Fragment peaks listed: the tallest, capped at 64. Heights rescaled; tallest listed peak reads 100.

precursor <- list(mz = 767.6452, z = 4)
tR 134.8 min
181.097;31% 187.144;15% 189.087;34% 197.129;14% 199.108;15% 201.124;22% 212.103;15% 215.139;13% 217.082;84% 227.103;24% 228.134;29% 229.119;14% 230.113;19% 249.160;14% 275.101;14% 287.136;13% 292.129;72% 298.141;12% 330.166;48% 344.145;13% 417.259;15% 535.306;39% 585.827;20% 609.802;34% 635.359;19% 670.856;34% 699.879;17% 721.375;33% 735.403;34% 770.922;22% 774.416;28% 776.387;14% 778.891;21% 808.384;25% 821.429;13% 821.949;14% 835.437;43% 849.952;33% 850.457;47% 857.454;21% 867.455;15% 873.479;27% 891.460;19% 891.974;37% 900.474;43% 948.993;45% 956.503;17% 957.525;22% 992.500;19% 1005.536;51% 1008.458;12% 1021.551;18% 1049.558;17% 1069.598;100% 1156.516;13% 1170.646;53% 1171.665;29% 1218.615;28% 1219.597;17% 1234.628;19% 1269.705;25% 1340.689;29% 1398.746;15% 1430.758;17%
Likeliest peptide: SELYTADEVFLTGTAAEVTPVVEIDNRK (prob. 0.99)
Error: +3.9 ppm
Explained intensity: 56%
From protein: Probable branched-chain-amino-acid aminotransferase (ilvE, O67733)
Species: Aquifex aeolicus
Measured neutral mass: 3066.552 Da
Residues whose order the peaks leave open: S1-E2, Y4-V9, F10-L11, P20-V21, E23-D25, N26-K28
Fragment matches: 417.259 = y3 | 774.416 = y6 | 873.479 = y7 | 1069.598 = y9 | 535.306 = y9^2+ | 1170.646 = y10 | 585.827 = y10^2+ | 1269.705 = y11 | 635.359 = y11^2+ | 1398.746 = y12 | 699.879 = y12^2+ | 735.403 = y13^2+ | 770.922 = y14^2+ | 821.429 = y15^2+ | 849.952 = y16^2+ | 900.474 = y17^2+ | 217.082 = b2 | 330.166 = b3 | 1008.458 = b9 | 891.460 = y17-H2O^2+ | 891.974 = y17-NH3^2+ | 1021.551 = y19-H2O^2+ | 189.087 = a2 | 181.097 = int TP-H2O | 187.144 = int LT-CO | 197.129 = int PV | 199.108 = int TP | 201.124 = int VT | 212.103 = int GTA-H2O | 215.139 = int LT | 229.119 = int EV | 230.113 = int GTA | 344.145 = int DEV | 850.457 = y16^2+ isotope

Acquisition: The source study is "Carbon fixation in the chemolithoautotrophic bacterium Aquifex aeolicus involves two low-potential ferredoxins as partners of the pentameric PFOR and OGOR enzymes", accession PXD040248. Organism of origin: Aquifex aeolicus. Sample details: strain: VF5; material: cells; medium: SME mineral medium with H2/CO2 and thiosulfate; time: late exponential phase; extract: soluble fraction. The proteins underwent trypsin digestion. The peptide ions were fragmented by HCD; the mass spectrometer was Q Exactive.